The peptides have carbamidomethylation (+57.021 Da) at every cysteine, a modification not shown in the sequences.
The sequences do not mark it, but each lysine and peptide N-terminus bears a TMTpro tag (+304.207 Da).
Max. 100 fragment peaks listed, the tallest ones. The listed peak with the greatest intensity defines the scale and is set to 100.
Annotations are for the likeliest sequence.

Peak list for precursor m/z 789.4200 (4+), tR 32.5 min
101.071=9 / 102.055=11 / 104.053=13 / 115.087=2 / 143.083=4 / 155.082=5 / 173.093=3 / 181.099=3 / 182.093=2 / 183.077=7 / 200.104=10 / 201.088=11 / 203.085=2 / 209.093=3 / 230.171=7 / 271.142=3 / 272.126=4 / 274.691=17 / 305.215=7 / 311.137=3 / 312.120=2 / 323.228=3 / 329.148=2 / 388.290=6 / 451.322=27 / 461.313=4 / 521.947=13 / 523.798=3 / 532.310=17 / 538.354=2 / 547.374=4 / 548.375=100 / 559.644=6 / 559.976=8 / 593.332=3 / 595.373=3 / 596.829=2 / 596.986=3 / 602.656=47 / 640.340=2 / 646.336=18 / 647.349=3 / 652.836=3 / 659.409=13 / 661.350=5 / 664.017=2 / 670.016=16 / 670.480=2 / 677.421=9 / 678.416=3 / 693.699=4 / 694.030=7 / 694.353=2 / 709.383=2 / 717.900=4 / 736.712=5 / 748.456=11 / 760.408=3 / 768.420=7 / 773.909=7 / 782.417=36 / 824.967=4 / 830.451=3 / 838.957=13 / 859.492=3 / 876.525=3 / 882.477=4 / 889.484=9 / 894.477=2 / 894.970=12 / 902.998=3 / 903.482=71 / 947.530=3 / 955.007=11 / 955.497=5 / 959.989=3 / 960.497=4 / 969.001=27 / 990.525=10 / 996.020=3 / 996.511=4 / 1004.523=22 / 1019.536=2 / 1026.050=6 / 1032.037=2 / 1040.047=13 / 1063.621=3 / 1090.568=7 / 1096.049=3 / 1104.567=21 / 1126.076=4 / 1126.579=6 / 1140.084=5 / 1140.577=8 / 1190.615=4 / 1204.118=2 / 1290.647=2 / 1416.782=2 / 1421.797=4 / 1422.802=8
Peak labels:
451.322 y1
548.375 y2
274.691 y2^2
677.421 y3
748.456 y4
876.525 y5
461.313 b1
1063.621 b6
532.310 b6^2
596.829 b7^2
661.350 b8^2
717.900 b9^2
782.417 b10^2
521.947 b10^3
838.957 b11^2
559.644 b11^3
903.482 b12^2
602.656 b12^3
969.001 b13^2
646.336 b13^3
1004.523 b14^2
670.016 b14^3
1040.047 b15^2
693.699 b15^3
1104.567 b16^2
736.712 b16^3
1140.084 b17^2
1204.118 b18^2
659.409 y3-H2O
859.492 y5-NH3
1290.647 y20-NH3^2
523.798 b6-NH3^2
652.836 b8-NH3^2
1416.782 b9-H2O
709.383 b9-NH3^2
773.909 b10-NH3^2
830.451 b11-NH3^2
894.477 b12-H2O^2
894.970 b12-NH3^2
959.989 b13-H2O^2
960.497 b13-NH3^2
996.020 b14-NH3^2
1096.049 b16-NH3^2
115.087 AA-CO internal
143.083 AA internal
173.093 AE-CO internal
183.077 AE-H2O internal
200.104 AQ internal
201.088 AE internal
203.085 MA internal
271.142 AQA internal
272.126 AAE internal
311.137 EAQ-H2O internal
329.148 EAQ internal
101.071 imm. Q
102.055 imm. E
104.053 imm. M
305.215 intact tag
559.976 b11^3 iso1
694.030 b15^3 iso1
1140.577 b17^2 iso1
First choice: RPRPHDEELEIEMAAEAQAEPK
Probability correct: 0.99
Other candidates: none found
Elemental formula: C123[13C]14H222N34[15N]4O44S
Theoretical neutral mass: 3153.6374 Da
Bond coverage: 17 of 21
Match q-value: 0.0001
Protein match: Microtubule-associated protein 2 (Map2, P20357)
Organism: Mus musculus
Order not shown by the fragments: P2-D6

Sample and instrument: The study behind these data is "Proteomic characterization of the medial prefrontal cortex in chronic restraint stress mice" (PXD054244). The sample material stems from Mus musculus. Experimental condition: material: medial prefrontal cortex. Enzyme: trypsin. MS used: Orbitrap Fusion Lumos.